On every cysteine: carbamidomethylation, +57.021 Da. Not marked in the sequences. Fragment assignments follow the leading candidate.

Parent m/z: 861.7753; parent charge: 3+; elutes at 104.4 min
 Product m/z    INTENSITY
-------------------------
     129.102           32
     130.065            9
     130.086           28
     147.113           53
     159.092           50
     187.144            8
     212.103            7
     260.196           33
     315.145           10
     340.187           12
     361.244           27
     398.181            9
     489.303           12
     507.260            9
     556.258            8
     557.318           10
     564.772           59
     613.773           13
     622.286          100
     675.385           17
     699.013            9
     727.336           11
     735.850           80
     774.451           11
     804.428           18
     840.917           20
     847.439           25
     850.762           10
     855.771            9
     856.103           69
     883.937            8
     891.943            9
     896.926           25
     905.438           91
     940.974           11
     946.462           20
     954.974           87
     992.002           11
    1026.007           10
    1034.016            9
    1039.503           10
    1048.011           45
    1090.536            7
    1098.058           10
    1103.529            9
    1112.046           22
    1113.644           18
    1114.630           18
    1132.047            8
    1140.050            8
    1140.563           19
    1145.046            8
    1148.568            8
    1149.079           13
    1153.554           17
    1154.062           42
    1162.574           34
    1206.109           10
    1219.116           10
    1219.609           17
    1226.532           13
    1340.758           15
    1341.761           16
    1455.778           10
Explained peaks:
y1: 147.113
y2: 260.196
y3: 361.244
y4: 489.303
y5: 675.385
y6: 774.451
y9++: 557.318
y11: 1340.758
y12: 1455.778
y20+++: 804.428
b8++: 507.260
b9++: 564.772
b10++: 622.286
b12++: 735.850
b14++: 840.917
b15++: 905.438
b16++: 954.974
b17++: 1048.011
b18++: 1112.046
b19++: 1162.574
b20++: 1219.116
y1-H2O: 129.102
y1-NH3: 130.086
b9-NH3++: 556.258
b10-NH3: 1226.532
b10-NH3++: 613.773
b12-NH3++: 727.336
b15-NH3++: 896.926
b16-NH3++: 946.462
b17-NH3++: 1039.503
b18-NH3++: 1103.529
b19-H2O++: 1153.554
b19-NH3++: 1154.062
parent-H2O+++: 855.771
parent-NH3+++: 856.103
internal NP: 212.103
internal WQ: 315.145
internal PLE: 340.187
imm. W: 159.092
b20++ 13C: 1219.609
y11 13C: 1341.761
Peptide matches:
* [Carbamyl]-ELRRGTQEDDLNPLEVWQTIK (30%)
Observed mass: 2582.304 Da

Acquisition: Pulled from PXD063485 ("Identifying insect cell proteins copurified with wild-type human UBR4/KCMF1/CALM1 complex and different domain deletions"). Biological source: Trichoplusia ni. Sample details: strain: High Five cells; material: purified recombinant human UBR4/KCMF1/CALM1 complex with copurified insect proteins; extract: HisTrap affinity and size-exclusion purification. Protein digestion was performed with trypsin. The instrument in this experiment was Orbitrap Exploris 480; ions were fragmented by HCD.